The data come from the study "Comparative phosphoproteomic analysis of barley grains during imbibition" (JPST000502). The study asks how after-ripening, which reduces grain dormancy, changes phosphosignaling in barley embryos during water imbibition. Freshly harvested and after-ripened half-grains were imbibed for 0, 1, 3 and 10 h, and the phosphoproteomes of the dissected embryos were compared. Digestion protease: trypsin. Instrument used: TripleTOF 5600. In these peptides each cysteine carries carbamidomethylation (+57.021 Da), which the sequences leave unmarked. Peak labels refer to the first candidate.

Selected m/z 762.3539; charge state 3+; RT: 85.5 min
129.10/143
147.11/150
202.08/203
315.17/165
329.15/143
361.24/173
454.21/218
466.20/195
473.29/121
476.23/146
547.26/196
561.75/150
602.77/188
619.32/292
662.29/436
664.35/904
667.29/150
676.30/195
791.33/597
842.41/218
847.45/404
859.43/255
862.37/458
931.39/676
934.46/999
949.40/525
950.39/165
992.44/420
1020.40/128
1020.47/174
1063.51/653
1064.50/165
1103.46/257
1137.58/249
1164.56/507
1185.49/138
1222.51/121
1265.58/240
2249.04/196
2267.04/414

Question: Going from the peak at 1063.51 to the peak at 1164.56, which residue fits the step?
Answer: gap=101.05; residue=threonine (T); residue mass=101.05

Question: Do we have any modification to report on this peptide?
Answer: Modifications to report: none.

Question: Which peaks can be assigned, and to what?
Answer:
  147.11 y1 +K
  361.24 y3 +TL
  847.45 y7
  934.46 y8 +S
  1063.51 y9 +E
  1164.56 y10 +T
  329.15 b3 +RGD
  476.23 b4 +F
  547.26 b5 +A
  662.29 b6 +D
  791.33 b7 +E
  862.37 b8 +A
  949.40 b9 +S
  676.30 b13²⁺
  129.10 y1-H2O
  931.39 b9-H2O
  466.20 b9-H2O²⁺
  1103.46 b11-H2O
  602.77 b12-H2O²⁺
  667.29 b13-H2O²⁺

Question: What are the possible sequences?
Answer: RGDFADEASATTESDIEETLK [99%]

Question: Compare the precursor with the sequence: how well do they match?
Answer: We calculate m/z 762.3520, so the error is +2.4 ppm.

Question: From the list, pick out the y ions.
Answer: y1, y3, y7, y8, y9 and y10.

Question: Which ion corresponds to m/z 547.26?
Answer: The signal at m/z 547.26 is annotated b5: the first 5 residues (RGDFA), charge 1+.

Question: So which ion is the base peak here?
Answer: m/z 934.46: y8, the last 8 residues (SDIEETLK), charge 1+.